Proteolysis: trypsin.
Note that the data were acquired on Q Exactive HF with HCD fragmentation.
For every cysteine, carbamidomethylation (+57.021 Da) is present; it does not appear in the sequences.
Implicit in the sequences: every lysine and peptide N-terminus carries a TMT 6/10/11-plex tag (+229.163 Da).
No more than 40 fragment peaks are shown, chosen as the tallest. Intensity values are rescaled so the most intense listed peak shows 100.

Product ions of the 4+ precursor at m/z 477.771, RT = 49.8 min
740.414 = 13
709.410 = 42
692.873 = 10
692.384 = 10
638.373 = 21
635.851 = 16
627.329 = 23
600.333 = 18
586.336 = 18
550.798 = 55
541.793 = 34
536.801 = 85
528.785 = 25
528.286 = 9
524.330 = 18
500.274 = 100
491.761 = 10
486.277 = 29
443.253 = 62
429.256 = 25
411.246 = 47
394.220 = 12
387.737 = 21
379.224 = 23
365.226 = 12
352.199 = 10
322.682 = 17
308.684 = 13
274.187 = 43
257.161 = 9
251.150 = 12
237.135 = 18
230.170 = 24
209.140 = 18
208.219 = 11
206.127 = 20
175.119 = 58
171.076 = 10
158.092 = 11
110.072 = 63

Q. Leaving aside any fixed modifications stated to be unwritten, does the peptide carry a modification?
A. Nope.

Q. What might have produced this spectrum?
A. ERELQNTVANLHVR (99%)

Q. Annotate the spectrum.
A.
mz,ion
110.072,imm. H
158.092,y1-NH3
175.119,y1
206.127,y3²⁺
209.140,int HV-CO
230.170,cleaved tag
237.135,int HV
251.150,int LH
257.161,y2-NH3
274.187,y2
322.682,b3²⁺
379.224,b4²⁺
394.220,y3-NH3
411.246,y3
443.253,b5²⁺
491.761,b6-NH3²⁺
500.274,b6²⁺
524.330,y4
541.793,b7-H2O²⁺
550.798,b7²⁺
600.333,b8²⁺
627.329,b3-NH3
635.851,b9²⁺
638.373,y5
692.384,y6-NH3
692.873,b10²⁺
709.410,y6
740.414,b4-NH3

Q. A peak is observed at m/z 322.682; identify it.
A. m/z 322.682 is b3²⁺: the first 3 residues (ERE), charge 2+.